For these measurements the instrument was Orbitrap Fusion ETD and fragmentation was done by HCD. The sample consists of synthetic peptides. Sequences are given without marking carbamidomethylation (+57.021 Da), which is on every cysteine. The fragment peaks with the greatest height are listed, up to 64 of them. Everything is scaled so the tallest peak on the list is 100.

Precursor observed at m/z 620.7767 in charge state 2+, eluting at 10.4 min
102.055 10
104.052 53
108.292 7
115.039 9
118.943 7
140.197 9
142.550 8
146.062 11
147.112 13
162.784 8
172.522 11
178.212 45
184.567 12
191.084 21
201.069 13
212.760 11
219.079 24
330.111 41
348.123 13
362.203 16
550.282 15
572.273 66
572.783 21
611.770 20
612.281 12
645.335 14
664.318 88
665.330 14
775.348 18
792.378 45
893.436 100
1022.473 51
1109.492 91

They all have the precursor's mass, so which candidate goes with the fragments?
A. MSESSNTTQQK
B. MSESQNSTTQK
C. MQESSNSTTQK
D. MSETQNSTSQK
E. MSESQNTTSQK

Selected: D, MSETQNSTSQK. b and y ions matched in the spectrum: 6 for A, 6 for B, 2 for C, 10 for D and 7 for E.

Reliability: very high
Assigned peaks:
147.112: y1
362.203: y3
550.282: y5
664.318: y6
792.378: y7
893.436: y8
1022.473: y9
1109.492: y10
219.079: b2
348.123: b3
775.348: y7-NH3
201.069: b2-H2O
330.111: b3-H2O
191.084: a2
611.770: prec-H2O²⁺
102.055: imm(E)
104.052: imm(M)
612.281: prec-H2O²⁺ 13C
665.330: y6 13C